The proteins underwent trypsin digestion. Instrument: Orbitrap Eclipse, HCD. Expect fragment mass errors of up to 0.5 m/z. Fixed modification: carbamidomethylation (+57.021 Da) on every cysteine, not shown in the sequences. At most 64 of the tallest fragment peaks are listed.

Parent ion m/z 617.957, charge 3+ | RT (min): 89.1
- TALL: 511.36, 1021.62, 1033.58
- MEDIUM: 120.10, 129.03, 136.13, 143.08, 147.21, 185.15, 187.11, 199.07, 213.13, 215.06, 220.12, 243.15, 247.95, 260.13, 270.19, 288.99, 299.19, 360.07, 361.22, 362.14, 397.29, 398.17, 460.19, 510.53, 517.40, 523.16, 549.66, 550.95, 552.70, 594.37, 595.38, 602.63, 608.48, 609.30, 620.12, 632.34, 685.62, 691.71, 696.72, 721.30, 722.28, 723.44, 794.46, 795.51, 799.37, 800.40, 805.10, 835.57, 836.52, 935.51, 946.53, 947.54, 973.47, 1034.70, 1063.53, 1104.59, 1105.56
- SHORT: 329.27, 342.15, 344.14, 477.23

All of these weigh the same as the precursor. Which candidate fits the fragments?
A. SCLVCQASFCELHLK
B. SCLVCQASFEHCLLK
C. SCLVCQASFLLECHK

Choice A (SCLVCQASFCELHLK).

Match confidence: high
Fragment assignments:
- 1033.58: y8
- 147.21: y1
- 1104.59: y9
- 120.10: Imm-F
- 199.07: y3^2+
- 799.37: y6
- 397.29: y3
- 696.72: y11^2+
- 1034.70: y8 isotope
- 946.53: y7
- 1105.56: y9 isotope
- 517.40: y8^2+
- 460.19: b4
- 361.22: b3
- 552.70: y9^2+
- 260.13: y2
- 947.54: y7 isotope
- 220.12: a2